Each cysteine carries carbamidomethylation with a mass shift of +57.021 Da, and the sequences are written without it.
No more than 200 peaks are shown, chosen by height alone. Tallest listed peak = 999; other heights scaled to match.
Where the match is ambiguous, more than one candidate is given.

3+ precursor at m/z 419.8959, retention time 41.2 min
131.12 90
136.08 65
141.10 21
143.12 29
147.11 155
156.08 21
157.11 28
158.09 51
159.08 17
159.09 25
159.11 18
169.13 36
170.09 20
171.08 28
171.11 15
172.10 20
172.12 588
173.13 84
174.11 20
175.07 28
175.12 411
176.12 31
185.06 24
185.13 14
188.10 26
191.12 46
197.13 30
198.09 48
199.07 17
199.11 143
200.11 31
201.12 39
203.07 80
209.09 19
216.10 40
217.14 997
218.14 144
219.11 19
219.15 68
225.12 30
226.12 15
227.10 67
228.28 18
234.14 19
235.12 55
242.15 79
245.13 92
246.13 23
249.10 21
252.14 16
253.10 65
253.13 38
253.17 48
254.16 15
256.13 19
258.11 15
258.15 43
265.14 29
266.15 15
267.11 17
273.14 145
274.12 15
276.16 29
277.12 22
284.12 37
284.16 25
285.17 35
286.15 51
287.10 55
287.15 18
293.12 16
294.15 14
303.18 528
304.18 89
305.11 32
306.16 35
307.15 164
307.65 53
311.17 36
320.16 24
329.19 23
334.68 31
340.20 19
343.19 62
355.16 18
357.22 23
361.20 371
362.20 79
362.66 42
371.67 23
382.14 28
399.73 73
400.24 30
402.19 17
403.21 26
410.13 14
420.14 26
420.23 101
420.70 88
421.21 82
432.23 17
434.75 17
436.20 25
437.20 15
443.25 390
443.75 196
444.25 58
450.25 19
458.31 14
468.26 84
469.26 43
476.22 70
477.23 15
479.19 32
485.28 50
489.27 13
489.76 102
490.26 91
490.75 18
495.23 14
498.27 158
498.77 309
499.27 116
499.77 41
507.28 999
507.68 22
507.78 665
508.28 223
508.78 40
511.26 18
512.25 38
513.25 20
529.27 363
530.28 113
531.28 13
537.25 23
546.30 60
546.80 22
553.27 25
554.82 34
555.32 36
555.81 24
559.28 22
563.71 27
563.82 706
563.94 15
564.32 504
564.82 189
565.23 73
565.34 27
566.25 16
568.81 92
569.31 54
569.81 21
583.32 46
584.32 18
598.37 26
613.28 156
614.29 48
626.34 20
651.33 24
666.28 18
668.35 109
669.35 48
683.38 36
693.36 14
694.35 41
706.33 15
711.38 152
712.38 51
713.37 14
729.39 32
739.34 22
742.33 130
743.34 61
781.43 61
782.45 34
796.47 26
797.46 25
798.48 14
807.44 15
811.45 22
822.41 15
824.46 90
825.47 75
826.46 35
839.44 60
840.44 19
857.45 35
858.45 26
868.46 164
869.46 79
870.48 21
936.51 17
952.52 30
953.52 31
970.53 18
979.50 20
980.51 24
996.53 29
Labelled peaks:
175.12 y1+ +R
303.18 y2+ +Q
432.23 y3+ +E
529.27 y4+ +P
265.14 y4++
343.19 y5++ +R
399.73 y6++ +I
443.25 y7++ +S
507.28 y8++ +Q
563.82 y9++ +L
245.13 b2+ +ML
157.11 y1-H2O+
158.09 y1-NH3+
285.17 y2-H2O+
286.15 y2-NH3+
511.26 y4-H2O+
512.25 y4-NH3+
668.35 y5-NH3+
334.68 y5-NH3++
781.43 y6-NH3+
868.46 y7-NH3+
996.53 y8-NH3+
498.27 y8-H2O++
498.77 y8-NH3++
554.82 y9-H2O++
217.14 a2+
188.10 QS-CO internal
198.09 QS-H2O internal
199.11 PE-CO internal
201.12 SI internal
209.09 PE-H2O internal
216.10 QS internal
227.10 PE internal
242.15 LQ internal
254.16 RP internal
355.16 PEQ internal
357.22 SIR internal
485.28 QSIR internal
176.12 y1+ isotope
200.11 PE-CO internal isotope
218.14 a2+ isotope
287.15 y2-NH3+ isotope
304.18 y2+ isotope
400.24 y6++ isotope
443.75 y7++ isotope
444.25 y7++ 2nd isotope
499.27 y8-NH3++ isotope
499.77 y8-NH3++ 2nd isotope
507.78 y8++ isotope
508.28 y8++ 2nd isotope
508.78 y8++ 3rd isotope
530.28 y4+ isotope
531.28 y4+ 2nd isotope
555.32 y9-H2O++ isotope
564.32 y9++ isotope
564.82 y9++ 2nd isotope
669.35 y5-NH3+ isotope
869.46 y7-NH3+ isotope
Proposed peptide: MLQSIRPEQR
Chance of being right: 0.99
Modified residues: none
Monoisotopic mass: 1256.6659 Da
Precursor mass error: -0.1 ppm
Intensity explained: 59%
Cleavages seen: 9 of 9
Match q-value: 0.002
Precursor neutral mass: 1256.666 Da

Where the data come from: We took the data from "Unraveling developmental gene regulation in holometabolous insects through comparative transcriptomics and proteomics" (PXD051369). Sample: Bombyx mori. Recorded for this sample: material: whole animal; time: egg, freshly laid (white); stage: egg. Proteolysis: trypsin. Instrument = Orbitrap Exploris 480; fragmentation = HCD.